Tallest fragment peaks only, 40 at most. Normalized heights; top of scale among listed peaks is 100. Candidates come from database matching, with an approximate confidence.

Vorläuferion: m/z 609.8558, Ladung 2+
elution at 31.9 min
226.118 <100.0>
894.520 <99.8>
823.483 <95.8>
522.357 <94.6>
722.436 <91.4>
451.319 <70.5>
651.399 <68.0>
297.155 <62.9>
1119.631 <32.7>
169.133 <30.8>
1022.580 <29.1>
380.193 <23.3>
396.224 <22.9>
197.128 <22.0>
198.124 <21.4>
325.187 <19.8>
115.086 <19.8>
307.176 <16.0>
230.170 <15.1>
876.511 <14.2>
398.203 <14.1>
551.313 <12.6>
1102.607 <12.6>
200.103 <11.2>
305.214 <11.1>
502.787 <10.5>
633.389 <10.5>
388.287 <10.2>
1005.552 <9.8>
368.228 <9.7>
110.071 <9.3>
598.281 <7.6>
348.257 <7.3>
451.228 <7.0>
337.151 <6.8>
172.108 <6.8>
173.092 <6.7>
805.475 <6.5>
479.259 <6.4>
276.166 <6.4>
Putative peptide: VPQATAEAK[TMTpro]
Match confidence: firm
Chemical formula: C47[13C]7H92N12[15N]2O17
Calculated monoisotopic mass: 1217.6940 Da
Mass error: +2.5 ppm
Matched intensity: 91%
Protein's organism: Rattus norvegicus
Neutral mass: 1217.697 Da
Residues whose order the peaks leave open: none
Peak annotations: 226.118: PQ internal, 894.520: y6, 823.483: y5, 522.357: y2, 722.436: y4, 451.319: y1, 651.399: y3, 297.155: PQA internal, 1119.631: y8, 169.133: a2, 1022.580: y7, 396.224: b4, 197.128: b2, 198.124: PQ-CO internal, 325.187: b3, 307.176: b3-H2O, 876.511: y6-H2O, 398.203: PQAT internal, 551.313: y8-H2O(2+), 1102.607: y8-NH3, 200.103: QA internal, 305.214: whole tag, 502.787: y7-H2O(2+), 633.389: y3-H2O, 1005.552: y7-NH3, 368.228: a4, 598.281: PQATAE internal, 172.108: QA-CO internal, 173.092: AT internal, 805.475: y5-H2O, 479.259: b5-H2O

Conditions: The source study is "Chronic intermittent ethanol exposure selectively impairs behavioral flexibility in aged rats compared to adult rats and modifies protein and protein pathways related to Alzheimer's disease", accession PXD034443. Species: Rattus norvegicus. The sample: material: hippocampus; time: aged (70 weeks old at start); extract: phosphopeptide enrichment; tmt mix: ethanol gavage and water gavage rats; fraction: 4. Peptides were generated by digestion with trypsin. Instrument | Q Exactive HF.